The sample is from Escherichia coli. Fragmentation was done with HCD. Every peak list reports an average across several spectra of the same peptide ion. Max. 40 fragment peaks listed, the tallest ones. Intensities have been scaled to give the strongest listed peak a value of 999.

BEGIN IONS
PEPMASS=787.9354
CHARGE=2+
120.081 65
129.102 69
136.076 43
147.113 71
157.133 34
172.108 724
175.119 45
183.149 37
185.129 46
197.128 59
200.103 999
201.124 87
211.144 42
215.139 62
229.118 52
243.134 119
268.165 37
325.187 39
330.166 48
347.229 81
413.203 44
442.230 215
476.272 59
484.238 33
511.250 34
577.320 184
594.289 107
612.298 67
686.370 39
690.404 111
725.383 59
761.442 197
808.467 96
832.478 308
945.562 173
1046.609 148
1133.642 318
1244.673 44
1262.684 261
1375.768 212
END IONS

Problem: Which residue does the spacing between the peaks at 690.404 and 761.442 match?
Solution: They sit 71.038 apart, and that matches alanine (A) (residue mass 71.037).

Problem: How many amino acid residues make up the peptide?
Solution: The peptide has 15 residues.

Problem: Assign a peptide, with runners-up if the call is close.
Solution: (cam)-AALESTLAAITESLK
Match confidence: 0.99

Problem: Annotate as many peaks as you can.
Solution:
y1	147.113
y3	347.229
y4	476.272
y5	577.320
y6	690.404
y7	761.442
y8	832.478
y9	945.562
y10	1046.609
y11	1133.642
y12	1262.684
y13	1375.768
b2	200.103
b4	442.230
y1-H2O	129.102
y12-H2O	1244.673
b5-H2O	511.250
b6-H2O	612.298
b7-H2O	725.383
a2	172.108
int(AL-CO)	157.133
int(AL)	185.129
int(TL-H2O)	197.128
int(SL)	201.124
int(TL)	215.139
int(LE)	243.134
int(LES)	330.166

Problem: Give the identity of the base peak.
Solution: The peak at m/z 200.103 is the ion b2, which here means the first 2 residues (AA), charge 1+.

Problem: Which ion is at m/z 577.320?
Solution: What appears at m/z 577.320 is y5, namely the last 5 residues (TESLK), charge 1+.